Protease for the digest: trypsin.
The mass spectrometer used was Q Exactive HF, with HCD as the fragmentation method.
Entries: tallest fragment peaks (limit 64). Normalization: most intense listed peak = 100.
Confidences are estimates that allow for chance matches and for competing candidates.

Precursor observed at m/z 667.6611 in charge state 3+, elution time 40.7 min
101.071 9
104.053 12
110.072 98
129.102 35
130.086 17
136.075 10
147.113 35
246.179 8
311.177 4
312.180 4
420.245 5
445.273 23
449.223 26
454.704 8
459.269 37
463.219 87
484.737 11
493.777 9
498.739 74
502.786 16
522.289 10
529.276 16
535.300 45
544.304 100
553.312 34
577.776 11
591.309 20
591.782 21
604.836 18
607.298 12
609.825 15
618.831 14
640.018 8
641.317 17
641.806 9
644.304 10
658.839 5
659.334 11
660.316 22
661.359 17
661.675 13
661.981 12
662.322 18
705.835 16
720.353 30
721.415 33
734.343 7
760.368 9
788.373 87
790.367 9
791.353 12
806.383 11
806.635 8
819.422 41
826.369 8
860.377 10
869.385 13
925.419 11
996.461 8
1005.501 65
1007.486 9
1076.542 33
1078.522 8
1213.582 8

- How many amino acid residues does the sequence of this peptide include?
  It contains 18 residues.

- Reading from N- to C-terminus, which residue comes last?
  Lysine, K.

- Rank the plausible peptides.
  1) RSGEVMQHAWVEGNSSVK - 99%

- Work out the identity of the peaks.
  110.072 is imm. H; 788.373 is b_7; 463.219 is b_8²⁺; 498.739 is b_9²⁺; 1005.501 is y_9; 819.422 is y_8; 147.113 is y_1; 129.102 is y_1-H2O; 1076.542 is y_10; 720.353 is y_7; 660.316 is b_6; 591.782 is b_10²⁺; 591.309 is y_6; 662.322 is y_12-H2O²⁺; 130.086 is y_1-NH3; 641.317 is b_11²⁺; 529.276 is b_5; 705.835 is b_12²⁺; 869.385 is b_16-H2O²⁺; 661.981 is precursor-NH3³⁺; 607.298 is y_11²⁺; 791.353 is b_14²⁺; 104.053 is imm. M; 925.419 is b_8; 101.071 is imm. Q; 1213.582 is y_11; 246.179 is y_2; 996.461 is b_9; 454.704 is b_8-NH3²⁺; 826.369 is b_15-NH3²⁺; 734.343 is b_13²⁺; 420.245 is y_4

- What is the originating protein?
  Diacylglycerol kinase gamma (Dgkg, Q91WG7), residues 327 to 344.

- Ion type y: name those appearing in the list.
  y1, y2, y4, y6, y7, y8, y9, y10 and y11.

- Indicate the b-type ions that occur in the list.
  b5, b6, b7, b8, b9, b10, b11, b12, b13 and b14.

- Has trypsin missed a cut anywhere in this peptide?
  Cleavage was missed after R1, for a total of 1.